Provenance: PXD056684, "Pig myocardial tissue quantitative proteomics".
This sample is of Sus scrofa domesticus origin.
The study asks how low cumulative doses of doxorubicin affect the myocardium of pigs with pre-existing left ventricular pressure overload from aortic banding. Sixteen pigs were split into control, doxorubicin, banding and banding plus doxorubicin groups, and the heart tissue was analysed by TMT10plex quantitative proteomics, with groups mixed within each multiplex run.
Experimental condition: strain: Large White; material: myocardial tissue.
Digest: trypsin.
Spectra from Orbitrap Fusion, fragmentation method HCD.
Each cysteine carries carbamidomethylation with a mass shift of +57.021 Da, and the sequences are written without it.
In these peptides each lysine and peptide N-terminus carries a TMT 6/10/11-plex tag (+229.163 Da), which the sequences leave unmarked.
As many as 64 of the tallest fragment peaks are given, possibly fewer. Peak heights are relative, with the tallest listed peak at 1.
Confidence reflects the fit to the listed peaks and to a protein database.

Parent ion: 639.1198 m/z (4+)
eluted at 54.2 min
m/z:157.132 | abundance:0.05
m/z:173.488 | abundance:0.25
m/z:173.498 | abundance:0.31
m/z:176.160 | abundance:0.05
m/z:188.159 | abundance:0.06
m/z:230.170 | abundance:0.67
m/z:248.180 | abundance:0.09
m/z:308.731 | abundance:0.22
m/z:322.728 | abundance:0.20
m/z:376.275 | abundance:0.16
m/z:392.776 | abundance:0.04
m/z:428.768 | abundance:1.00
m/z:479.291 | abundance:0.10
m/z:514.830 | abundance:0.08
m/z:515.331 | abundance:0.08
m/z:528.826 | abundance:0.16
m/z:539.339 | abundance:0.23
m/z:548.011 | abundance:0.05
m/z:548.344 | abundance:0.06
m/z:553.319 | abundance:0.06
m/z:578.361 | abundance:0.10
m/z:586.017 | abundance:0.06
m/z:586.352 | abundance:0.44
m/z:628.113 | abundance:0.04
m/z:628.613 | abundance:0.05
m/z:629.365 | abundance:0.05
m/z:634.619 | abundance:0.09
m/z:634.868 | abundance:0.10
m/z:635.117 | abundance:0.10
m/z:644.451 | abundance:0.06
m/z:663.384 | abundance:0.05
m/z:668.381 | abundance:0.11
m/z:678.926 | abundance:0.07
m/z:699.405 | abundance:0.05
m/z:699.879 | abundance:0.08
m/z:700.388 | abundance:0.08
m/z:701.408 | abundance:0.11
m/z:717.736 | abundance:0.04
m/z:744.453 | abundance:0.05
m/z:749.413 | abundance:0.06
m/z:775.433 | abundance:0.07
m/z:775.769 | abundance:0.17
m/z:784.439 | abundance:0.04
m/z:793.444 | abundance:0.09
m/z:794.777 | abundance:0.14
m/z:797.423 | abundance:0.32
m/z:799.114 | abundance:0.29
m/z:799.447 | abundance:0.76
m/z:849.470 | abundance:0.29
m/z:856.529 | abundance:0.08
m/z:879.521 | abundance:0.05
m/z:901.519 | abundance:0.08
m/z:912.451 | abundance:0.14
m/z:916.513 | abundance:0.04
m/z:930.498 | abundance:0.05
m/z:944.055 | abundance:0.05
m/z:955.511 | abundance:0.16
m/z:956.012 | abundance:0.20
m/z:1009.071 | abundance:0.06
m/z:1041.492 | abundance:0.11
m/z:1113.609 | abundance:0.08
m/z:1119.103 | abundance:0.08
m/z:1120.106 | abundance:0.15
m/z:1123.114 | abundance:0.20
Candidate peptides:
1) GKPDTVVKEDEEYK (almost certain, 99%)
Molecular formula: C103[13C]16H193N21[15N]4O35; Precursor mass error: -0.3 ppm; Matched intensity: 54%; Protein: Acetyl-CoA acetyltransferase, mitochondrial (ACAT1, A0A4X1UYA3); Position in protein: 291-304; Protein's organism: Sus scrofa; Measured neutral mass: 2552.450 Da
Marked peaks:
mz,ion
230.170,cleaved tag
322.728,b2++
376.275,y1
428.768,b4++
479.291,b5++
528.826,b6++
539.339,y2
548.011,b9+++
548.344,b9+++ isotope
578.361,b7++
586.352,b10+++
629.365,b11+++
634.619,precursor-H2O++++
634.868,precursor-NH3++++
635.117,precursor-NH3++++ isotope
644.451,b2
668.381,y3
699.879,y7++
749.413,y8++
797.423,y4
849.470,y10++
856.529,b4
912.451,y5
955.511,y12++
956.012,y12++ isotope
1041.492,y6